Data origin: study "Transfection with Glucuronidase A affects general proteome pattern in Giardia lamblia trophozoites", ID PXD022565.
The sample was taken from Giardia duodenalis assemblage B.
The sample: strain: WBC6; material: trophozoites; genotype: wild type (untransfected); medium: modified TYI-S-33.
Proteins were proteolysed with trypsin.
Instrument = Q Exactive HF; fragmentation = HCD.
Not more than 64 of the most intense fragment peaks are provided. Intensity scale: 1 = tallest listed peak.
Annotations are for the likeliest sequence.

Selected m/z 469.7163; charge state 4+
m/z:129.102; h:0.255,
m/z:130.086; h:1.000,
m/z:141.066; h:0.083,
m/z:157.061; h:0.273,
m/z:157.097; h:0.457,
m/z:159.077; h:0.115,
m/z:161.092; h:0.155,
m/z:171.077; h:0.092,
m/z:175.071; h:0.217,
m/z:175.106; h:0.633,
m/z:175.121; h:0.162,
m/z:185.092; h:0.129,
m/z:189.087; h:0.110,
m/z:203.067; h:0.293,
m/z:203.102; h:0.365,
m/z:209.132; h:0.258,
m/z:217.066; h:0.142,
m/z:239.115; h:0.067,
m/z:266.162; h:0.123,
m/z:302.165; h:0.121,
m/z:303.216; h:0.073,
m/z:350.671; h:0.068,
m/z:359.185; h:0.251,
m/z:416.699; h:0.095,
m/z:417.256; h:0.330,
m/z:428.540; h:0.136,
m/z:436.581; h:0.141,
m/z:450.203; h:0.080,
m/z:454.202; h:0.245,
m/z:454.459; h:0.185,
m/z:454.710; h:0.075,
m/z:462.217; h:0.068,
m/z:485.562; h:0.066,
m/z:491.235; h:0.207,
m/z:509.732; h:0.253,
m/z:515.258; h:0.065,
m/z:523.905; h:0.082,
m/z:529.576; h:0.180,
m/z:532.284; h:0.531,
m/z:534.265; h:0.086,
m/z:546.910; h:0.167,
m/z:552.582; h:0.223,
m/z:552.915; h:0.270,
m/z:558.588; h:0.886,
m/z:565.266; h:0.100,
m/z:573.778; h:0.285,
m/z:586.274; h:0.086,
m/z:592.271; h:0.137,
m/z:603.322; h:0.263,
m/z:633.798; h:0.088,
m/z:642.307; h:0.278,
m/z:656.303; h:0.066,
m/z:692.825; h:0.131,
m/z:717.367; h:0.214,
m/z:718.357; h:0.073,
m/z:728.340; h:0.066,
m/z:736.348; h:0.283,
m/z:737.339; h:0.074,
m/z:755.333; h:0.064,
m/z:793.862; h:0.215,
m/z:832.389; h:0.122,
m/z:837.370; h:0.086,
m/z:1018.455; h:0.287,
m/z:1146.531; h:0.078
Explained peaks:
y1	175.121
y2	303.216
y3	417.256
y3²⁺	209.132
y4	532.284
y5	603.322
y5²⁺	302.165
y6	717.367
y6²⁺	359.185
y7	832.389
y7²⁺	416.699
y9	1018.455
y9²⁺	509.732
y10²⁺	573.778
y11²⁺	642.307
y11³⁺	428.540
y12²⁺	692.825
y12³⁺	462.217
y13²⁺	736.348
y13³⁺	491.235
y14²⁺	793.862
y14³⁺	529.576
y15²⁺	837.370
y15³⁺	558.588
y16³⁺	592.271
b2	203.102
y4-NH3	515.258
y6-NH3²⁺	350.671
y10-NH3²⁺	565.266
y11-NH3²⁺	633.798
b2-H2O	185.092
a2	175.106
int TS-CO	161.092
int TS-H2O	171.077
int SD-CO	175.071
int TS	189.087
int SD	203.067
int TH	239.115
int HK	266.162
Call: TTSDSTHKGEDNADNKR, confident, 99%
Formula: C72H118N26O33 | Precursor error: +0.3 ppm | Intensity explained: 65% | Backbone bonds with an ion: 15 of 16 | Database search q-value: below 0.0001 | Residues the ladder does not order: G9-E10